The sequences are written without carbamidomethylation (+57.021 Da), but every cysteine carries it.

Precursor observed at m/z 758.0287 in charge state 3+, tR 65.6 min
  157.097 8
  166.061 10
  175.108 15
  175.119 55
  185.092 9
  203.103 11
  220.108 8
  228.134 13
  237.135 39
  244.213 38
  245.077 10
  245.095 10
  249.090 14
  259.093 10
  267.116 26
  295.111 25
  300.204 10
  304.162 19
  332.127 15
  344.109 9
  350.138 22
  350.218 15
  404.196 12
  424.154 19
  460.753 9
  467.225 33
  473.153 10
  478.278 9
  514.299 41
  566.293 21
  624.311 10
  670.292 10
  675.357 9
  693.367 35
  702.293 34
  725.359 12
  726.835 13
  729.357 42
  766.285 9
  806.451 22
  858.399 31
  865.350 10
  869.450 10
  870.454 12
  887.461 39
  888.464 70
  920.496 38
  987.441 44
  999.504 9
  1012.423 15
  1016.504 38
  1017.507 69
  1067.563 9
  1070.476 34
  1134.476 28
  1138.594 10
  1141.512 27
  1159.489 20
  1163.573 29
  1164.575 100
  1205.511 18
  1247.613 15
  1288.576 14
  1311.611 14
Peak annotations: 175.119 = y1+, 304.162 = y2+, 467.225 = y3+, 566.293 = y4+, 729.357 = y5+, 858.399 = y6+, 987.441 = y7+, 1134.476 = y8+, 1205.511 = y9+, 237.135 = b2+, 350.218 = b3+, 478.278 = b5+, 693.367 = b7+, 806.451 = b8+, 920.496 = b9+, 460.753 = b9++, 1067.563 = b10+, 1138.594 = b11+, 1070.476 = y8-CH4SO+, 1141.512 = y9-CH4SO+, 1288.576 = y10-CH4SO+, 675.357 = b7-H2O+
Top candidate: VHIGATNLNFAM(+15.99)EEYVYER
Estimated probability: 99%
Calculated mass: 2271.0630 Da | Explained intensity: 39% | Backbone bonds with an ion: 15 of 18 | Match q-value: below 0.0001 | Taxon: Entamoeba histolytica | Observed mass: 2271.064 Da | Order not shown by the fragments: V1-H2, G4-A5, T6-N7
Probable second peptide in the scan: TTM(+15.99)FEEPFPIER, charge 2, m/z 756.85; its peaks: 203.103 = b2+, 350.138 = b3+, 514.299 = y4+, 887.461 = y7+, 1016.504 = y8+, 1163.573 = y9+

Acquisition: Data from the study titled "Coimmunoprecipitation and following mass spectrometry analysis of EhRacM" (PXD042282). Taxon: Entamoeba histolytica HM-1:IMSS. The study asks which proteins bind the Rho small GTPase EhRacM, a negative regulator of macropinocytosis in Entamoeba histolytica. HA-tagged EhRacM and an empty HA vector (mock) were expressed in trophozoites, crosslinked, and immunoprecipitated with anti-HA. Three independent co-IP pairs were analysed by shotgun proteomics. Sample conditions: strain: HM-1:IMSS; material: trophozoites; genotype: HA-EhRacM overexpression; treatment: DSP crosslinking; medium: BIS medium; extract: anti-HA co-immunoprecipitation eluate. The digestion used trypsin. The spectra were recorded on Orbitrap Fusion Lumos.